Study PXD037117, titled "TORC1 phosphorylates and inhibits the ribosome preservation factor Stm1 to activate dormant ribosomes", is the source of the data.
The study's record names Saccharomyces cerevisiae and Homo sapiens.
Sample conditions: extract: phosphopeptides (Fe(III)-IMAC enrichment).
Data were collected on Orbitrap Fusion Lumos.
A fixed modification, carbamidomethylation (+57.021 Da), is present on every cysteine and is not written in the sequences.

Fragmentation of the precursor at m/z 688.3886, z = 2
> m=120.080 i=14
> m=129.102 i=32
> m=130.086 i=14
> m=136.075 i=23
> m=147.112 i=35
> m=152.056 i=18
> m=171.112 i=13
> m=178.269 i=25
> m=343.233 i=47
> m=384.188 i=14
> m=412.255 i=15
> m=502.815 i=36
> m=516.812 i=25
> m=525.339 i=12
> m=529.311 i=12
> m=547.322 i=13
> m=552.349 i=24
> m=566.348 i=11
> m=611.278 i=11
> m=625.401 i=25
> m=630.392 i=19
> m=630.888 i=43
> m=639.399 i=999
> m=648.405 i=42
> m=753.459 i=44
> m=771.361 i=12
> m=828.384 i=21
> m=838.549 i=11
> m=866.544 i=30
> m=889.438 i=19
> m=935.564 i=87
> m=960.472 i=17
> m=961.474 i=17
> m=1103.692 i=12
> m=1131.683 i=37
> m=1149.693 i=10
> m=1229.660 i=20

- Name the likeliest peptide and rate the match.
  RLELLQLS[+79.9663]PVK, probability 0.99

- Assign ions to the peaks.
  prec-H3PO4^2 (639.399); b8-H3PO4 (935.564); y3 (343.233); b6 (753.459); b10-H3PO4 (1131.683); y1 (147.112); y1-H2O (129.102); b7 (866.544); b9-H3PO4^2 (516.812); b5 (625.401); b10 (1229.660); y4-H3PO4 (412.255); y1-NH3 (130.086); y5-H3PO4 (525.339); b10-H3PO4^2 (566.348); a7 (838.549)

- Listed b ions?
  b5, b6, b7 and b10.

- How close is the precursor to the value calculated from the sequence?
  -0.7 ppm, based on a calculated m/z of 688.3891.

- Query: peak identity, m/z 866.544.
  The ion b7 gives the peak at m/z 866.544; it corresponds to the first 7 residues (RLELLQL), charge 1+.

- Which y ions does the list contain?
  y1 and y3.